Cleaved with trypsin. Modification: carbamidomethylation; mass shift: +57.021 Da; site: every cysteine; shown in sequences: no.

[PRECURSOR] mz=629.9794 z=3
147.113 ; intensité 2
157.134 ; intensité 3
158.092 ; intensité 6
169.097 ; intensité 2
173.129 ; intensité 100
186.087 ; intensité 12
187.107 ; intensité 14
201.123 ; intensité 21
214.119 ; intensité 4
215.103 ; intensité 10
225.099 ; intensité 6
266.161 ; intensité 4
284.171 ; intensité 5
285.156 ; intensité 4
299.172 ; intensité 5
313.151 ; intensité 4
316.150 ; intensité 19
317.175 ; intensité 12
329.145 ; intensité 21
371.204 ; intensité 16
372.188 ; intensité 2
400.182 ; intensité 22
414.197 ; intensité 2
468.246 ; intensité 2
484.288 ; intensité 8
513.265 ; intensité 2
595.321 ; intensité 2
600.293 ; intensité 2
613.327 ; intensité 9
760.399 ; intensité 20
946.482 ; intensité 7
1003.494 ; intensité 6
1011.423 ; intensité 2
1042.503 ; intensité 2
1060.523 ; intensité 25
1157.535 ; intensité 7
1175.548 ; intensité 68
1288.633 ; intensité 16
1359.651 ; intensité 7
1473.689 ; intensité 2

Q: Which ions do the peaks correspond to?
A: y1 147.113, y2 284.171, y3 371.204, y4 484.288, y5 613.327, y6 760.399, y7 946.482, y8 1003.494, y9 1060.523, y10 1175.548, y11 1288.633, b2 201.123, b3 316.150, b6 600.293, y2-H2O 266.161, y5-H2O 595.321, y6-NH3++ 372.188, y9-H2O 1042.503, y10-H2O 1157.535, a2 173.129, int(NA-CO) 158.092, int(NA) 186.087, int(VD-CO) 187.107, int(VN) 214.119, int(VD) 215.103, int(SH) 225.099, int(VNA) 285.156, int(NAI) 299.172, int(DVN) 329.145, int(DVNA) 400.182, int(NAID) 414.197

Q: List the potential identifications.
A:
#1 TVDVNAIDGGWFEISHK	firm

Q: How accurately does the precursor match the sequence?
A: The theoretical m/z is 629.9794, which gives an error of 0.0 ppm.

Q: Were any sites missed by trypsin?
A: Missed cleavages: none.

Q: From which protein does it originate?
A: Probable dipeptidyl-aminopeptidase B (SMACR_05958, A0A8S8ZUQ2), residues 477 to 493.

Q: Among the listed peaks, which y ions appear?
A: y1, y2, y3, y4, y5, y6, y7, y8, y9, y10 and y11.